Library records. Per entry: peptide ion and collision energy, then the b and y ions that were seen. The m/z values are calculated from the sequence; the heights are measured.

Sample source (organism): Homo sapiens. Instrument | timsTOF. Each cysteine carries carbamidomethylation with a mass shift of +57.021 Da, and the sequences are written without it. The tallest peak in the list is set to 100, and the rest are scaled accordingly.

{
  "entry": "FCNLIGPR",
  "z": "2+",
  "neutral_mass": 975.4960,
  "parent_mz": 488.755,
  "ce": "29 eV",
  "ions": [[442.277, 100, "y4"], [329.193, 60, "y3"], [669.404, 50, "y6"], [829.435, 47, "y7"], [555.361, 32, "y5"], [535.233, 30, "b4"], [422.149, 28, "b3"], [308.106, 23, "b2"]]
}

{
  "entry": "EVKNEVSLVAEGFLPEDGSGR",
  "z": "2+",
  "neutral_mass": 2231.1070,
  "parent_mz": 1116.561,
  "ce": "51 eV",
  "ions": [[471.256, 100, "b4"], [376.194, 78, "y4"], [998.552, 77, "b9"], [899.483, 72, "b8"], [491.221, 62, "y5"], [717.316, 56, "y7"], [830.400, 54, "y8"], [1533.754, 43, "y15"], [1333.638, 41, "y13"], [1234.570, 28, "y12"], [600.299, 27, "b5"], [1069.589, 12, "b10"]]
}

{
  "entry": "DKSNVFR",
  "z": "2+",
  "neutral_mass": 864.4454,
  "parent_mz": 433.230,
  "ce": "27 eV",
  "ions": [[622.331, 100, "y5"], [421.256, 29, "y3"], [322.187, 23, "y2"], [535.299, 22, "y4"], [331.161, 21, "b3"], [544.273, 14, "b5"], [750.426, 3, "y6"]]
}

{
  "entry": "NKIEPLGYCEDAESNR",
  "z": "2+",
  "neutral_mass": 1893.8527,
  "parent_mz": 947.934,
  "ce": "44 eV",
  "ions": [[356.229, 100, "b3"], [485.272, 81, "b4"], [243.145, 79, "b2"], [1410.595, 59, "y12"], [1319.594, 58, "b11"], [695.409, 50, "b6"], [576.274, 42, "y5"]]
}

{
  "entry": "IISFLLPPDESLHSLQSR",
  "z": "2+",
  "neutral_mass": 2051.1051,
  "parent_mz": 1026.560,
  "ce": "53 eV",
  "ions": [[461.276, 100, "b4"], [503.294, 60, "y4"], [574.360, 52, "b5"], [590.326, 52, "y5"], [784.497, 48, "b7"], [1365.676, 44, "y12"], [687.444, 43, "b6"], [1478.760, 32, "y13"], [1056.543, 10, "y9"]]
}

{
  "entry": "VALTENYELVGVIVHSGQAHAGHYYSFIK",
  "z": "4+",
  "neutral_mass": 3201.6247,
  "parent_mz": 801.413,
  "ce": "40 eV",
  "ions": [[901.442, 100, "y16++"], [851.908, 85, "y15++"], [647.322, 80, "y11++"], [657.361, 74, "y5"], [1085.563, 74, "y20++"], [783.378, 72, "y14++"], [1206.627, 69, "y22++"], [494.297, 65, "y4"], [1142.105, 59, "y21++"], [957.984, 55, "y17++"], [1007.518, 52, "y18++"], [820.424, 48, "y6"], [1036.029, 45, "y19++"], [1222.600, 44, "y10"], [628.330, 43, "b6"], [1085.542, 40, "y9"], [1288.678, 38, "b12"], [514.287, 38, "b5"], [957.483, 35, "y7"], [791.393, 30, "b7"], [1033.520, 23, "b9"]]
}

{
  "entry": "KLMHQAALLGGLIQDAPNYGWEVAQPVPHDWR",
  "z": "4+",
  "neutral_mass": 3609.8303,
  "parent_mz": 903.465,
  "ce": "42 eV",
  "ions": [[710.337, 100, "y5"], [355.194, 84, "b6++"], [560.818, 83, "b11++"], [503.797, 80, "b9++"], [532.308, 80, "b10++"], [361.198, 78, "y2"], [1105.554, 75, "y9"], [1274.622, 75, "y22++"], [673.902, 68, "b13++"], [795.445, 65, "b15++"], [517.762, 64, "y8++"], [617.360, 63, "b12++"], [1189.569, 63, "y20++"], [1011.484, 61, "y17++"], [788.886, 60, "y13++"], [879.490, 58, "b17++"], [780.419, 54, "b7"], [476.225, 53, "y3"], [1006.587, 52, "b9"], [709.381, 51, "b6"], [390.713, 49, "b7++"], [613.284, 40, "y4"], [906.458, 39, "y7"], [1139.594, 35, "b21++"], [1120.630, 34, "b11"], [638.344, 33, "b5"], [893.503, 32, "b8"], [1333.665, 29, "y11"], [975.966, 28, "y16++"], [870.418, 27, "y14++"], [1068.998, 26, "y18++"], [1034.517, 24, "y8"], [1133.027, 20, "y19++"], [1233.714, 18, "b12"], [1346.798, 8, "b13"]]
}

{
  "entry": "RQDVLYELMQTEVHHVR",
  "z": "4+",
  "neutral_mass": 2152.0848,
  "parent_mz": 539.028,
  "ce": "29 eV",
  "ions": [[509.272, 100, "b8++"], [388.712, 85, "y6++"], [612.346, 70, "b5"], [1136.563, 51, "y9"], [625.327, 49, "y10++"], [548.305, 46, "y4"], [499.262, 44, "b4"], [285.167, 42, "b2"], [400.194, 40, "b3"], [503.265, 40, "y8++"], [877.464, 37, "y7"], [775.410, 35, "b6"], [1017.536, 35, "b8"], [771.380, 34, "y12++"], [568.785, 31, "y9++"], [877.456, 30, "y14++"], [904.452, 26, "b7"], [1005.522, 25, "y8"], [689.848, 23, "y11++"], [647.374, 21, "y5"], [776.416, 17, "y6"], [411.246, 5, "y3"]]
}

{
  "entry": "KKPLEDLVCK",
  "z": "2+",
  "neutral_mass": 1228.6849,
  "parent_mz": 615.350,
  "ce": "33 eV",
  "ions": [[973.502, 100, "y8"], [519.296, 67, "y4"], [257.197, 63, "b2"], [711.404, 62, "b6"], [923.556, 62, "b8"], [307.143, 59, "y2"], [634.323, 57, "y5"], [1083.587, 54, "b9"], [876.450, 50, "y7"], [467.334, 44, "b4"], [763.365, 38, "y6"], [1101.597, 29, "y9"]]
}

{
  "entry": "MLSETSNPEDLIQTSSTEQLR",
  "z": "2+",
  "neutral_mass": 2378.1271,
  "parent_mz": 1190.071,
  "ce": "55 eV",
  "ions": [[733.384, 100, "y6"], [860.382, 58, "b8"], [545.304, 55, "y4"], [646.352, 35, "y5"], [820.416, 27, "y7"], [921.464, 24, "y8"], [1275.690, 24, "y11"], [763.329, 13, "b7"]]
}

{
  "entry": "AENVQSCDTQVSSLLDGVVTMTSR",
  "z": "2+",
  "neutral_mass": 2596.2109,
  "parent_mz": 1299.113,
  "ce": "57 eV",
  "ions": [[363.199, 100, "y3"], [694.355, 97, "y6"], [850.445, 84, "y8"], [1078.556, 68, "y10"], [1319.553, 62, "b12"], [595.287, 60, "y5"], [542.257, 59, "b5"], [965.472, 38, "y9"]]
}

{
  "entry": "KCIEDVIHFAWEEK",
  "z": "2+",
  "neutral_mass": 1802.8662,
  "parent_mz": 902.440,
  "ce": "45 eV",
  "ions": [[662.314, 100, "y5"], [995.498, 88, "b8"], [646.286, 75, "b5"], [809.383, 66, "y6"], [1059.526, 60, "y8"], [946.442, 56, "y7"], [591.277, 41, "y4"], [1402.664, 39, "y11"], [405.198, 35, "y3"], [1158.594, 17, "y9"], [858.439, 14, "b7"], [745.355, 8, "b6"]]
}

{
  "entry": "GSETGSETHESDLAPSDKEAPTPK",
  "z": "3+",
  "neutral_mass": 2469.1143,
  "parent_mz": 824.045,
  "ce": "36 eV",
  "ions": [[535.280, 100, "y10++"], [1069.552, 56, "y10"], [570.798, 55, "y11++"], [665.773, 54, "b13++"], [627.340, 52, "y12++"], [861.421, 51, "y16++"], [1099.016, 49, "y21++"], [749.818, 47, "b15++"], [979.417, 44, "b19++"], [1019.982, 44, "y19++"], [486.753, 41, "y9++"], [1401.576, 40, "b14"], [792.891, 38, "y15++"], [1113.985, 36, "b22++"], [609.231, 34, "b12++"], [642.346, 31, "y6"], [1048.493, 30, "y20++"], [1063.461, 29, "b21++"], [442.266, 25, "y4"], [972.500, 23, "y9"], [701.292, 21, "b14++"], [1217.455, 21, "b12"], [976.466, 20, "y18++"]]
}

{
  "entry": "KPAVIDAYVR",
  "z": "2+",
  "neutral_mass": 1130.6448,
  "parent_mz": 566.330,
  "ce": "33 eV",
  "ions": [[508.288, 100, "y4"], [906.504, 84, "y8"], [736.399, 62, "y6"], [623.315, 61, "y5"], [1003.557, 52, "y9"], [835.467, 48, "y7"], [624.372, 46, "b6"], [437.251, 44, "y3"]]
}